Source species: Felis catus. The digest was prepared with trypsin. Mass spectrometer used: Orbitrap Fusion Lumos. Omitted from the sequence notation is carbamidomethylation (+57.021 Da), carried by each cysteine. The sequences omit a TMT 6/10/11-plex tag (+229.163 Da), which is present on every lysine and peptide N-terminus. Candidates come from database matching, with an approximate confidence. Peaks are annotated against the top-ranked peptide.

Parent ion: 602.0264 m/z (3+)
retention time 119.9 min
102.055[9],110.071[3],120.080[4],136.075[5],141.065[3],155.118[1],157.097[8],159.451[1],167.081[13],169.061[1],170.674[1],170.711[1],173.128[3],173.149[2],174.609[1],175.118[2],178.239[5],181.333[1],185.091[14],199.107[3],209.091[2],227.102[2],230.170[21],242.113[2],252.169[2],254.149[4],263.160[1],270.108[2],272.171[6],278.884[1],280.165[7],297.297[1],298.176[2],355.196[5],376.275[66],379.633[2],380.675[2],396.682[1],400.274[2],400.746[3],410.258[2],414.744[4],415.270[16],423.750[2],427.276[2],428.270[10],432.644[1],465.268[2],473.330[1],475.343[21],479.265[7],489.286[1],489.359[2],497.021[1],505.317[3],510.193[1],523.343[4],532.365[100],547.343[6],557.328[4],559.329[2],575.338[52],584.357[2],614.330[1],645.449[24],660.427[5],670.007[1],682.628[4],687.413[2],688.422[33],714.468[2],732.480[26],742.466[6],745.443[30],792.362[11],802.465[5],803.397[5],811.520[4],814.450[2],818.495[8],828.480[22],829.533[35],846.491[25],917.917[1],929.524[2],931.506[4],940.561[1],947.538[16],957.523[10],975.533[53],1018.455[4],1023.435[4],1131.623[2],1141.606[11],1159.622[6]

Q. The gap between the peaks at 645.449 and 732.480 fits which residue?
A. Here the gap is 87.031, a match for serine (S) with its residue mass of 87.032.

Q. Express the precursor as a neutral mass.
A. 1803.057 Da = 3 × (m/z − 1.00728).

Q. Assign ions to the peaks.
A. 532.365 (y3), 376.275 (y1), 975.533 (b7), 575.338 (b3), 829.533 (y6), 688.422 (b4), 745.443 (b5), 732.480 (y5), 846.491 (b6), 645.449 (y4), 828.480 (b6-H2O), 475.343 (y2), 230.170 (intact tag), 415.270 (y6²⁺), 947.538 (a7), 185.091 (internal-PS), 167.081 (internal-PS-H2O), 1141.606 (b9-H2O), 428.270 (b2), 957.523 (b7-H2O), 102.055 (immonium E), 818.495 (a6), 157.097 (internal-GV), 280.165 (internal-PSL-H2O), 1159.622 (b9), 547.343 (a3), 660.427 (a4), 355.196 (internal-PSLG), 557.328 (b3-H2O), 811.520 (y6-H2O), 120.080 (immonium F), 199.107 (internal-EP-CO), 1131.623 (a9), 400.274 (a2), 714.468 (y5-H2O), 298.176 (internal-PSL), 410.258 (b2-H2O), 209.091 (internal-EP-H2O), 227.102 (internal-EP), 940.561 (y7-H2O)

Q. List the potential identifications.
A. PTFIGTEPSLGVK (0.99)

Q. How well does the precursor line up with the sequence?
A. We calculate m/z 602.0255, so the error is +1.4 ppm.

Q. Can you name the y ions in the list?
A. y1, y2, y3, y4, y5 and y6.

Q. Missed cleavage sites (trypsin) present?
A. Zero.

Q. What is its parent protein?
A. Branched-chain-amino-acid aminotransferase (BCAT1, A0ABI7XPE7), residues 235 to 247.